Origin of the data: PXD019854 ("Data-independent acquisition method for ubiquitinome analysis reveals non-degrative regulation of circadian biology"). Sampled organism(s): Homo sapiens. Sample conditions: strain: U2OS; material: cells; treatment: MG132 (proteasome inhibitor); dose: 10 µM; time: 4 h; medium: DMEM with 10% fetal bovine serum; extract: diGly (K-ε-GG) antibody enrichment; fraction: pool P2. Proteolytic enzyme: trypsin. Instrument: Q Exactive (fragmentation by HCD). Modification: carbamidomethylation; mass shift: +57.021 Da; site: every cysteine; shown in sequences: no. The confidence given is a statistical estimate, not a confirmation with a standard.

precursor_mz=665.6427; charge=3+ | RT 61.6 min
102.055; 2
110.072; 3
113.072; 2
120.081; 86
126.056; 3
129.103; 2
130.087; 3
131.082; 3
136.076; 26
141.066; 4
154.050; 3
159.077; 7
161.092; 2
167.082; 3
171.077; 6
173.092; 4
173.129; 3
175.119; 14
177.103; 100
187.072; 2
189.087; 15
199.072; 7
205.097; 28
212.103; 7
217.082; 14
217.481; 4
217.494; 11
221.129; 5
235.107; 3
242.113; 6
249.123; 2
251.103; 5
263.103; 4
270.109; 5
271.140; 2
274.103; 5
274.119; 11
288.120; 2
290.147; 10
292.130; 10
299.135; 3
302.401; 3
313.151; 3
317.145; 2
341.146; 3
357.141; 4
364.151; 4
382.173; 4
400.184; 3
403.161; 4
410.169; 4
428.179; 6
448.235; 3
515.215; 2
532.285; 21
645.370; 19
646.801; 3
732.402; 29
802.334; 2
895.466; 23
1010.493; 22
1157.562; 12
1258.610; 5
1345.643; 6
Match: GFSEGTASTFDYSLK[+114.0429]DR (prob. 0.99)
Modified residues: a diglycine remnant of ubiquitin on K15
Error: +2.3 ppm
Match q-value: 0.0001
From protein: Intermembrane lipid transfer protein VPS13C (VPS13C, Q709C8)
Location: 2405-2421
Peak identities:
ion	m/z
immonium E	102.055
immonium F	120.081
internal GT-CO	131.082
immonium Y	136.076
internal GT-H2O	141.066
internal GT	159.077
internal ST-CO	161.092
internal ST-H2O	171.077
internal TA	173.092
y1	175.119
a2	177.103
internal EG	187.072
internal ST	189.087
internal SE-H2O	199.072
b2	205.097
internal SE	217.082
internal TF-CO	221.129
internal FS	235.107
internal TF	249.123
internal YS	251.103
internal FD	263.103
internal EGT-H2O	270.109
internal SEG	274.103
b3-H2O	274.119
internal EGT	288.120
y2	290.147
b3	292.130
internal GTAS	317.145
internal FSE	364.151
b4-H2O	403.161
y6++	448.235
y3	532.285
y4	645.370
y5	732.402
y6	895.466
y7	1010.493
y8	1157.562
y9	1258.610
y10	1345.643